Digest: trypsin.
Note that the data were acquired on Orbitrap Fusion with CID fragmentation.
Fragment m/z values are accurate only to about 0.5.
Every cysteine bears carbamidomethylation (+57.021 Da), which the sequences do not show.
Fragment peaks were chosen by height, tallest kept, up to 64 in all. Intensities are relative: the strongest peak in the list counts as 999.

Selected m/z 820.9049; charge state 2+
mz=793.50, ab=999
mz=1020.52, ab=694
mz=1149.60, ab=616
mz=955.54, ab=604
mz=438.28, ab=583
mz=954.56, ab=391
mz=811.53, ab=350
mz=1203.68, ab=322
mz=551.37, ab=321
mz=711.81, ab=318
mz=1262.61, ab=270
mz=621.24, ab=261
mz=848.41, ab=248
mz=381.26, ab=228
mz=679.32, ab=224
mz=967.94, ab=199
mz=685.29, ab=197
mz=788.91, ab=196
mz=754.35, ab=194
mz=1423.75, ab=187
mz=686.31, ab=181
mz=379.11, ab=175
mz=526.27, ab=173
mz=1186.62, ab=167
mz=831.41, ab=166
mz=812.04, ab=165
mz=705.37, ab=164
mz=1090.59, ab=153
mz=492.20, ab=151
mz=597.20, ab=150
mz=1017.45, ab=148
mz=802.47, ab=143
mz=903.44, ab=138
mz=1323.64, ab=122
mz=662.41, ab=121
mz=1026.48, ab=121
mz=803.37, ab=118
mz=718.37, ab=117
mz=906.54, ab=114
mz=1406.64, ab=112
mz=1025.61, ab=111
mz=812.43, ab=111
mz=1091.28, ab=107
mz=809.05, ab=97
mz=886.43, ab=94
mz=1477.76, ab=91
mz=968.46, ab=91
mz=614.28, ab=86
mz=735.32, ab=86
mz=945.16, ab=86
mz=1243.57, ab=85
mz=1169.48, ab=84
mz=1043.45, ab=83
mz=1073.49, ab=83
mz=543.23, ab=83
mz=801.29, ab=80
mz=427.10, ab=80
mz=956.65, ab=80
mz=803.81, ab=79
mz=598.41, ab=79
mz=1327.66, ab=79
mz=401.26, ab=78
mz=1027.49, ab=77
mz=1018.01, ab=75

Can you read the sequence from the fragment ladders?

Given a precursor m/z of 820.9049 and a charge of 2+, the neutral mass equals 1639.795 Da.

Here is the y series, read from the C-terminus and starting from water plus a proton (19.018):
y 381.26: +362.24 = a stretch of undetermined residues
y 438.28: +57.02 = G
y 551.37: +113.09 = L/I
y 679.32: +127.95 = K/Q
y 793.50: +114.18 = N
y 906.54: +113.04 = L/I
y 1020.52: +113.98 = N
y 1149.60: +129.08 = E
y 1262.61: +113.01 = L/I
From the last y ion up to MH+: 378.19 = a stretch of undetermined residues

b ions in order from the N-terminus, measured from a proton (1.007):
b 379.11: +378.10 = a stretch of undetermined residues
b 492.20: +113.09 = L/I
b 621.24: +129.04 = E
b 735.32: +114.08 = N
b 848.41: +113.09 = L/I
b 1090.59: +242.18 = a mass that would fit E + L/I, or K/Q + N
b 1203.68: +113.09 = L/I
b 1423.75: +220.07 = a mass that would fit G + Y
Whole peptide (MH+, less water) minus the last b ion: 199.04 = a mass that would fit A + K/Q

Joining the ladders at b 1423.75 and y 381.26: 163.20 = Y

From these steps alone: [378.10]LENLN(K/Q)LGY[199.04]. Read L as L or I.

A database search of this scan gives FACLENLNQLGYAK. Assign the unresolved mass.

378.10 Da is FAC[+57.0215], whose residues add up to 378.136.
199.04 Da is AK, whose residues add up to 199.132.
The peptide's calculated mass is 1639.803 Da.

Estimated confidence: high, 99%
Ions assigned: 379.11 -> b3, 381.26 -> y3, 438.28 -> y4, 492.20 -> b4, 551.37 -> y5, 621.24 -> b5, 662.41 -> y6-NH3, 679.32 -> y6, 711.81 -> y12^2, 718.37 -> b6-NH3, 735.32 -> b6, 793.50 -> y7, 811.53 -> prec-H2O^2, 831.41 -> b7-NH3, 848.41 -> b7, 906.54 -> y8, 1020.52 -> y9, 1073.49 -> b9-NH3, 1090.59 -> b9, 1149.60 -> y10, 1186.62 -> b10-NH3, 1203.68 -> b10, 1243.57 -> b11-NH3, 1262.61 -> y11, 1406.64 -> b12-NH3, 1423.75 -> b12, 1477.76 -> b13-NH3